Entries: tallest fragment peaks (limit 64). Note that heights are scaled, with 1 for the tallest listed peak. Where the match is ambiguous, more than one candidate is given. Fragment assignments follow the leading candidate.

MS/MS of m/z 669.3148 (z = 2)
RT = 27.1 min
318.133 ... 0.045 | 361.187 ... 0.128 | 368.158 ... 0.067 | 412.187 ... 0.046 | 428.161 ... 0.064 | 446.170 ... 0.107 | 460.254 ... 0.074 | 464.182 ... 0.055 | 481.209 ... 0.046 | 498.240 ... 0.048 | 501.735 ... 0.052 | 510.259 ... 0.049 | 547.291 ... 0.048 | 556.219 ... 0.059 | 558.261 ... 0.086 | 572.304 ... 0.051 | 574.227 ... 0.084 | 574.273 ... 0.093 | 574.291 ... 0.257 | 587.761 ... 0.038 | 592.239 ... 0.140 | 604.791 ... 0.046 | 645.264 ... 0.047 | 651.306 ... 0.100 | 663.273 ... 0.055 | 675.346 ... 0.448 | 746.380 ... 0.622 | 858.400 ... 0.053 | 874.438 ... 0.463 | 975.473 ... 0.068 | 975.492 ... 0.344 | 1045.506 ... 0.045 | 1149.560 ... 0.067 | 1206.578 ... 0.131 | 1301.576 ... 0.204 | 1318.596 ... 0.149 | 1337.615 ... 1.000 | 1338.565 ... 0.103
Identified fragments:
  361.19 y3
  446.17 b5-H2O
  460.25 y4
  464.18 b5
  574.23 b6-H2O
  574.29 y5
  592.24 b6
  645.26 b7-H2O
  663.27 b7
  675.35 y6
  746.38 y7
  874.44 y8
  975.49 y9
  1045.51 y10-NH3
  1149.56 y11
  1206.58 y12
  1337.62 precursor
Likeliest peptide: MGSSTQATNVDAR, probability 0.99
Chemical formula: C51H88N18O22S
Calculated mass: 1336.6041 Da
Precursor mass error: +8.2 ppm
Explained intensity: 73%
Bond coverage: 9 of 12
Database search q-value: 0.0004
Measured neutral mass: 1336.615 Da
Peptide ends: one end was not made by the enzyme
Residues whose order the peaks leave open: D11-R13

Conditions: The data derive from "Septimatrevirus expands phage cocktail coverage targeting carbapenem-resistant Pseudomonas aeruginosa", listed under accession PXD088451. Enzyme: trypsin. The peptides were measured on timsTOF HT.